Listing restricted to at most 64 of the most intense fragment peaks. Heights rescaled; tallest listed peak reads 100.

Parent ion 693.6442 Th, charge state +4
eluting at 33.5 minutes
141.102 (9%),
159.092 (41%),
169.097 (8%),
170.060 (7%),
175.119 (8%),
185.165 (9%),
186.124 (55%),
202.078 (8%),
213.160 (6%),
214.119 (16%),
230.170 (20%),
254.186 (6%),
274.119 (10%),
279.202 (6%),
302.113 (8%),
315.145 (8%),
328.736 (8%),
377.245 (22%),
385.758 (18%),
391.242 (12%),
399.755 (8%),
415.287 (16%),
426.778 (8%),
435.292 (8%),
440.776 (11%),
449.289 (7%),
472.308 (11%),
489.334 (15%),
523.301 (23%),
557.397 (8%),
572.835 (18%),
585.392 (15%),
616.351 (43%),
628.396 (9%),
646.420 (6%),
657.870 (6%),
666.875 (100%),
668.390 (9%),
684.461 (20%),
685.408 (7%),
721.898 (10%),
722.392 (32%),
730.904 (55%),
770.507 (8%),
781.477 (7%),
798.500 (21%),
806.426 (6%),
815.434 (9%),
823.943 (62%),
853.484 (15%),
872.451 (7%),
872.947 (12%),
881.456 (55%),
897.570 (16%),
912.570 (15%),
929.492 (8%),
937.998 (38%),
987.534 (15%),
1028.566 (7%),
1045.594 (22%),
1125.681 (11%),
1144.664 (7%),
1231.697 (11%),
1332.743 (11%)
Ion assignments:
666.88,y10++
823.94,y12++
881.46,y13++
186.12,a2+
730.90,y11++
616.35,y9++
159.09,imm(W)
938.00,y14++
722.39,y11-NH3++
523.30,y7++
1045.59,y7+
798.50,b6+
230.17,whole tag
572.84,y8++
214.12,b2+
897.57,b7+
415.29,internal GK(tmt)
585.39,internal GK(tmt)GL
987.53,y15++
853.48,y19+++
872.95,y13-NH3++
391.24,b6-NH3++
440.78,b7-NH3++
1125.68,b9+
1332.74,y10+
472.31,internal NK(tmt)
1231.70,y9+
274.12,internal DW-CO
721.90,y11-H2O++
185.17,internal LV-CO
628.40,b4+
815.43,y12-NH3++
668.39,b5-NH3+
302.11,internal DW
770.51,a6+
175.12,y1+
929.49,y14-NH3++
315.15,internal WQ
399.76,b6++
1144.66,y8+
872.45,y13-H2O++
1028.57,y7-NH3+
781.48,b6-NH3+
449.29,b7++
646.42,y3+
657.87,y10-H2O++
213.16,internal LV
Putative peptide: NVGK(tmt)GLVIDWQTSVGNVENK(tmt)R - near certain
Mods: a TMT 6/10/11-plex tag on K4 and a TMT 6/10/11-plex tag on K20 | Chemical formula: C116[13C]8H205N33[15N]2O36 | Monoisotopic mass: 2770.5496 Da | Error: -0.7 ppm | Share of listed intensity explained: 83% | Bonds covered: 13 of 20 | From protein: OmpA family protein (EU348_11990, A0A411DNB2) | Position in protein: 79-99

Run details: Taxonomy: Chryseobacterium sp. P567. Cells lysed in 8 M urea/1% SDS with sonication, BCA quantified, reduced, alkylated, digested; peptides TMT-labelled, pooled, fractionated by high-pH C18 UPLC; fractions analysed on Orbitrap Exploris 480. Conditions of this sample: strain: WX1; material: cells; time: 24 h; medium: doxycycline degradation medium. The proteins were cleaved with trypsin. For these measurements the instrument was Orbitrap Exploris 480 and fragmentation was done by HCD.